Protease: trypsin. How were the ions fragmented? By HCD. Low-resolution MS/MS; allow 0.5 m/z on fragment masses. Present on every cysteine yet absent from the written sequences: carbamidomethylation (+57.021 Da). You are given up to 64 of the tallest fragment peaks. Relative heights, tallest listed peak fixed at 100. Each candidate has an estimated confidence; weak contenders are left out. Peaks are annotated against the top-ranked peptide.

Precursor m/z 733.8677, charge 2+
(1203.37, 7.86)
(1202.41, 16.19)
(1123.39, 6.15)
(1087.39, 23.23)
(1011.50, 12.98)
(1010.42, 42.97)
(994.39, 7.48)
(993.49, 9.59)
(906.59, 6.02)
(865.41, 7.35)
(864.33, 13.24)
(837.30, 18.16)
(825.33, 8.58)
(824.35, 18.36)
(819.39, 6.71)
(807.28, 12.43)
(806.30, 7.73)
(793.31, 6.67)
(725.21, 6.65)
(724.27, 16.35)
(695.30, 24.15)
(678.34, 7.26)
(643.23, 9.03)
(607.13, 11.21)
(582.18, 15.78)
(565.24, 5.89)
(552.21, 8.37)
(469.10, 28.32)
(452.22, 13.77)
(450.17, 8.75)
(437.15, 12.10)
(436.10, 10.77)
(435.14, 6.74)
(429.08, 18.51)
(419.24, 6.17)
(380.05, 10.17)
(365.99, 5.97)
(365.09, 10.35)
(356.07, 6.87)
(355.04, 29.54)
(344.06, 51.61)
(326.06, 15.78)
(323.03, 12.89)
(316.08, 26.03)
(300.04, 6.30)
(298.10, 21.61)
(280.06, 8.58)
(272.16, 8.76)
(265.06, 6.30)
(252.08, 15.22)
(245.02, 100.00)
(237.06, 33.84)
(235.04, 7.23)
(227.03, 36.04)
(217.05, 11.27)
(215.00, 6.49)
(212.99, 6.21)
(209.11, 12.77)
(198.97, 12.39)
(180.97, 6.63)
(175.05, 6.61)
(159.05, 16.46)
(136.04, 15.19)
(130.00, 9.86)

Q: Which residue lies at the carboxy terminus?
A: That is glutamine (Q).

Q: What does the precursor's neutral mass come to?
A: Take the m/z, subtract 1.00728, multiply what remains by 2, and you get 1465.721 Da.

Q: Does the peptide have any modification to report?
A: No, none.

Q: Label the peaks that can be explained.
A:
- y1-NH3, 130.00
- imm. W, 159.05
- a2, 217.05
- b2-H2O, 227.03
- b2, 245.02
- a3, 316.08
- b3-H2O, 326.06
- b3, 344.06
- y3, 355.04
- y3 13C, 356.07
- a4, 429.08
- y4, 469.10
- y5-NH3, 565.24
- y5, 582.18
- b5, 643.23
- y6-NH3, 678.34
- y6, 695.30
- y7-H2O, 806.30
- y7-NH3, 807.28
- y7, 824.35
- y7 13C, 825.33
- y8-NH3, 993.49
- y8-NH3 13C, 994.39
- y8, 1010.42
- y8 13C, 1011.50
- y9, 1123.39

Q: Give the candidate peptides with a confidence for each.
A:
#1 EDVIWELLNHAQ: 0.99

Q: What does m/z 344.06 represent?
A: m/z 344.06: b3, the first 3 residues (EDV), charge 1+.

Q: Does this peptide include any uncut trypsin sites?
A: None.